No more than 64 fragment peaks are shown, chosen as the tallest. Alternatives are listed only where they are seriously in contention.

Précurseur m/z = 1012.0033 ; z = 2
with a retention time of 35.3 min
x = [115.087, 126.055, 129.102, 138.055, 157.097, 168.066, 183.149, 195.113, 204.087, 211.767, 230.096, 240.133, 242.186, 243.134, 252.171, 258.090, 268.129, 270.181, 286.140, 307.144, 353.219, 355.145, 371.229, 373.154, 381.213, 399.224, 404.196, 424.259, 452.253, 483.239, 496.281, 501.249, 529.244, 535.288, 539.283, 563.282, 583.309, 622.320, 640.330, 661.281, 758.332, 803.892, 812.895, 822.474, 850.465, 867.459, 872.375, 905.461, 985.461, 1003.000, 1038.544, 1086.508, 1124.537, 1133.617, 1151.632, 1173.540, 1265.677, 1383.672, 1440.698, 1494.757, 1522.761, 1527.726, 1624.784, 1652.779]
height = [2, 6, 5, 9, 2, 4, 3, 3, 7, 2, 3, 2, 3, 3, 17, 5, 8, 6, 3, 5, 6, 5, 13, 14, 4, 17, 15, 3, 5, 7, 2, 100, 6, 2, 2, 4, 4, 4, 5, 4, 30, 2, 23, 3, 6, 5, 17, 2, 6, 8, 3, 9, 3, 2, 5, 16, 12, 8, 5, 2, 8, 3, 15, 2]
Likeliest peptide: [+27.9949]-KLEPSGPISTINPC[+57.0215]PPC[+57.0215]K, probability 90%
PTMs: formylation on the N-terminus, carbamidomethylation on C14 and carbamidomethylation on C17
Chemical formula: C87H143N23O28S2
Monoisotopic mass: 2021.9914 Da
Precursor mass error: +0.3 ppm
Bonds covered: 15 of 17
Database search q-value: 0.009
Measured neutral mass: 2021.992 Da
Order not shown by the fragments: P7-I8, C17-K18
Fragment assignments: y(4) at 501.249 | y(6) at 758.332 | y(15)++ at 812.895 | b(2)-H2O at 252.171 | y(7) at 872.375 | b(3) at 399.224 | y(10) at 1173.540 | y(15) at 1624.784 | y(3) at 404.196 | a(3) at 371.229 | b(12) at 1265.677 | y(9) at 1086.508 | y(12) at 1383.672 | b(14) at 1522.761 | precursor-H2O++ at 1003.000 | y(4)-H2O at 483.239 | y(8) at 985.461 | b(8) at 850.465 | b(2) at 270.181 | y(13) at 1440.698 | b(6) at 640.330 | int PSGPI at 452.253 | int PC[+57.0215] at 258.090 | a(1) at 129.102 | y(2) at 307.144 | int PC[+57.0215]P at 355.145 | b(11) at 1151.632 | b(5) at 583.309 | y(5) at 661.281 | b(6)-H2O at 622.320 | b(3)-H2O at 381.213 | y(14) at 1527.726 | a(8) at 822.474 | int PP at 195.113 | a(2) at 242.186 | b(10) at 1038.544 | int PC[+57.0215]-CO at 230.096 | int LE at 243.134 | b(4) at 496.281 | a(14) at 1494.757 | y(15)-H2O++ at 803.892 | b(11)-H2O at 1133.617 | b(1) at 157.097 | int PSGPIS at 539.283

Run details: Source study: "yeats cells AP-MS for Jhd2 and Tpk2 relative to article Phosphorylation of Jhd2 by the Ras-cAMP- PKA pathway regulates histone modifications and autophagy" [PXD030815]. The biological material was derived from Saccharomyces cerevisiae. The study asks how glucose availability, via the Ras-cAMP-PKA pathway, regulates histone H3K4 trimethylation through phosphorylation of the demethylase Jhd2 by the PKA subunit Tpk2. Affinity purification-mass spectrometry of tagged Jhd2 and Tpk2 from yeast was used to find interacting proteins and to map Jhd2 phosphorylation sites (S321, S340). Yeast grown in YPD to OD600 1.0; bead-beater lysis; anti-FLAG or IgG bead pull-down of tagged bait; on-bead reduction, alkylation, trypsin digestion; C18 desalting; nanoLC (PepMap C18, 70 min gradient) on Q Exactive HF, DDA; Proteome Discoverer search with phosphosites. Sample conditions: material: affinity-purified protein complexes from cell lysate; medium: YPD rich medium; time: grown to OD600 1.0; extract: anti-FLAG or IgG bead affinity purification, on-bead trypsin digest. Cleaved with trypsin. The mass spectrometer used was Q Exactive HF, with HCD as the fragmentation method.